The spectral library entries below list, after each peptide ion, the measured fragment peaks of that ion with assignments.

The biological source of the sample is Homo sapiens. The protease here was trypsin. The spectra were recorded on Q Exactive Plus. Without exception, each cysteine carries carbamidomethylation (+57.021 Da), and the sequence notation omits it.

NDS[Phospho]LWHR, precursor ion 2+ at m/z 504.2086
498.257[1.00] y3
340.684[0.82] y5-H3PO4^2+
347.703[0.78]
175.119[0.76] y1
557.340[0.60]
312.177[0.58] y2
444.256[0.56]
611.341[0.56] y4
438.192[0.55]
299.098[0.51] b3-H3PO4
446.706[0.51]
680.360[0.47] y5-H3PO4
795.386[0.26] y6-H3PO4
403.187[0.25]
159.092[0.25] imm. W
282.071[0.24]
455.220[0.23] precursor-H3PO4^2+
398.189[0.21]
805.373[0.21]
129.102[0.21]
694.399[0.19]
136.064[0.16]
352.197[0.14]
230.077[0.13] b2
251.149[0.13]
367.160[0.13]
416.197[0.12]
454.771[0.12]
429.667[0.12]
380.678[0.09]
223.155[0.09]
249.632[0.09]
338.697[0.08]
350.135[0.08]
486.253[0.08]
270.144[0.07]
202.083[0.07] a2
334.187[0.07]
272.172[0.07]
316.176[0.07]
326.686[0.07]
187.144[0.07]
295.151[0.07] y2-NH3
130.074[0.06]
152.057[0.06]
147.112[0.06]
240.136[0.06]
213.049[0.06] b2-NH3
185.054[0.06]
481.230[0.04] y3-NH3
389.680[0.04]
354.681[0.03]
429.280[0.03]
156.077[0.03]
357.223[0.03]
138.066[0.03]
429.188[0.03]
418.992[0.03]
120.081[0.03]
195.040[0.03]
143.118[0.03]
Match confidence: firm, 99%

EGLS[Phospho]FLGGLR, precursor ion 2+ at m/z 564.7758
402.244[1.00] y4
470.239[0.90]
515.326[0.89] y5
152.056[0.55]
759.414[0.31]
175.119[0.14] y1
731.413[0.13] y7-H3PO4
120.080[0.12] imm. F
136.061[0.12]
662.391[0.12] y6
345.223[0.10] y3
695.137[0.09]
424.343[0.07]
303.185[0.07]
187.070[0.07] b2
189.101[0.06]
Match confidence: firm, 99%

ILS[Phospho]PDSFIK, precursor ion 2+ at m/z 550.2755
706.376[1.00] y6
803.390[0.82]
775.395[0.78] y7-H3PO4
199.180[0.77] a2
888.482[0.68] y8-H3PO4
494.295[0.46] y4
136.061[0.33]
629.292[0.29]
147.112[0.28] y1
353.690[0.28] y6^2+
388.203[0.28] y7-H3PO4^2+
129.101[0.26] y1-H2O
444.744[0.24] y8-H3PO4^2+
227.175[0.21] b2
498.198[0.20]
609.321[0.19] y5
130.085[0.18] y1-NH3
260.196[0.18] y2
742.374[0.11] b7-H3PO4
526.194[0.10]
282.108[0.10]
447.186[0.09] int. PDSF
296.196[0.09] b3-H3PO4
407.267[0.07] y3
152.057[0.07]
120.081[0.07] imm. F
363.165[0.06]
516.208[0.06]
452.280[0.06]
167.081[0.06]
529.655[0.06]
225.042[0.06]
394.172[0.06] b3
183.114[0.05]
326.200[0.05]
463.207[0.04]
235.107[0.04] int. SF
237.277[0.04]
169.602[0.04]
Match confidence: firm, 99%

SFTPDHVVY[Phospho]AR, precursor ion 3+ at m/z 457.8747
207.112[1.00] a2
588.253[0.75] y4
136.061[0.46]
152.056[0.37]
120.081[0.33] imm. F
687.322[0.23] y5
412.694[0.15] y6^2+
569.258[0.10] y9^2+
175.118[0.10] y1
162.091[0.09]
171.112[0.08]
235.106[0.08] b2
452.684[0.07]
307.028[0.07]
225.044[0.07]
156.075[0.07]
151.722[0.06]
151.173[0.05]
Match confidence: firm, 99%